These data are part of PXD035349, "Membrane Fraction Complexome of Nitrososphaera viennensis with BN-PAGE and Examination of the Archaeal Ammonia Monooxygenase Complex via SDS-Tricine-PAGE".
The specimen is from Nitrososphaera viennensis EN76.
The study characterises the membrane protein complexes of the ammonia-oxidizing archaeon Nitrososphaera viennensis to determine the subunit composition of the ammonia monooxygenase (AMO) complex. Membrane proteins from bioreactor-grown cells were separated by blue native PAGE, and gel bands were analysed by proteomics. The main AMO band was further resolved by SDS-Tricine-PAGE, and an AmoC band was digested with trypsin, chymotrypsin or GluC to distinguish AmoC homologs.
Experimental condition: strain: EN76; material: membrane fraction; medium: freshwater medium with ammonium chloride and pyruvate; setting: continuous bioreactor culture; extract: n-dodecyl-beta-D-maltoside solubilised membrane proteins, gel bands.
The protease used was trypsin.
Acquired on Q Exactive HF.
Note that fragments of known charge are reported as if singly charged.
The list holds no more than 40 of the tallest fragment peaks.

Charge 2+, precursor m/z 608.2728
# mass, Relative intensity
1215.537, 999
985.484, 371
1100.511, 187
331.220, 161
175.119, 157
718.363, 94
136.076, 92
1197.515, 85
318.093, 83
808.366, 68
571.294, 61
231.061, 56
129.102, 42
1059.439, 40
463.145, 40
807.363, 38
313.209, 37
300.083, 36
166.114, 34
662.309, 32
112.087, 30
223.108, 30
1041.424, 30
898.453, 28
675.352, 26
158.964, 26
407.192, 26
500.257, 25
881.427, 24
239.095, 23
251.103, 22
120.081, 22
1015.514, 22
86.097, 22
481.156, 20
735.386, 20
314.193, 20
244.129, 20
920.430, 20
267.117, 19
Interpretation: DDSYFAADRR
Confidence: confident
Cleavages seen: 6 of 9
From protein: Uncharacterized protein (NVIE_013950, A0A060HK17)
Protein positions: 9-18
Protein's organism: Nitrososphaera viennensis
Order not shown by the fragments: F5-D8
What each peak is: 175.119 y1 | 331.220 y2 | 735.386 y6 | 898.453 y7 | 985.484 y8 | 1100.511 y9 | 231.061 b2 | 318.093 b3 | 481.156 b4 | 1041.424 b9 | 313.209 y2-H2O | 314.193 y2-NH3 | 500.257 y4-NH3 | 571.294 y5-NH3 | 718.363 y6-NH3 | 881.427 y7-NH3 | 300.083 b3-H2O | 463.145 b4-H2O | 1215.537 p | 223.108 int(SY-CO) | 251.103 int(SY) | 112.087 Imm-R-NH3 | 120.081 Imm-F | 136.076 Imm-Y